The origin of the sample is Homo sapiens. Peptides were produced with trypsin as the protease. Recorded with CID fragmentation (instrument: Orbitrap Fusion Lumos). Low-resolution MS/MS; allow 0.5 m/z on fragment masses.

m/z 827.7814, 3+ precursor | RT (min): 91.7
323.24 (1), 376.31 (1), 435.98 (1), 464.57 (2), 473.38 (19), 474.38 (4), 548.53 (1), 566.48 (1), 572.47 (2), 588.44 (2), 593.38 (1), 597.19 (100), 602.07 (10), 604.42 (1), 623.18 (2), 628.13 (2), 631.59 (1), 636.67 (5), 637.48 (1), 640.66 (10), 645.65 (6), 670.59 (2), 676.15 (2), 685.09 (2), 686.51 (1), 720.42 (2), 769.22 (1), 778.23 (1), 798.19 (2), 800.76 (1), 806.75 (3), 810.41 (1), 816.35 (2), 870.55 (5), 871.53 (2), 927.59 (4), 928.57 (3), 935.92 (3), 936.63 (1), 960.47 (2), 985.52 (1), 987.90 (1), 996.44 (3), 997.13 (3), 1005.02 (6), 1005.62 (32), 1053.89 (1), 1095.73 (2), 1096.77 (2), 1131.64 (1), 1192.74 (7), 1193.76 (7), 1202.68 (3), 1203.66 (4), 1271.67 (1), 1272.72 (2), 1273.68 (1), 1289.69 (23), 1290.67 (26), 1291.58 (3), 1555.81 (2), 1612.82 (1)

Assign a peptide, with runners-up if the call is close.
  [TMT6plex]-NLFNNQGNASPPAGPSNVPK[TMT6plex] (0.99)

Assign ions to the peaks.
y2 = 473.38 | y3 = 572.47 | y6 = 870.55 | y7 = 927.59 | y7 2+ = 464.57 | y10 = 1192.74 | y10 2+ = 597.19 | y11 2+ = 640.66 | b9 = 1202.68 | b9 2+ = 602.07 | b10 = 1289.69 | b10 2+ = 645.65 | b14 2+ = 806.75 | b18 2+ = 1005.02 | y2 iso1 = 474.38 | y6 iso1 = 871.53 | y7 iso1 = 928.57

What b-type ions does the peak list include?
b9, b10, b14 and b18.

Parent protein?
FYN-binding protein 1 (FYB1, O15117), residues 37 to 56.

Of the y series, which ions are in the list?
y2, y3, y6, y7, y10 and y11.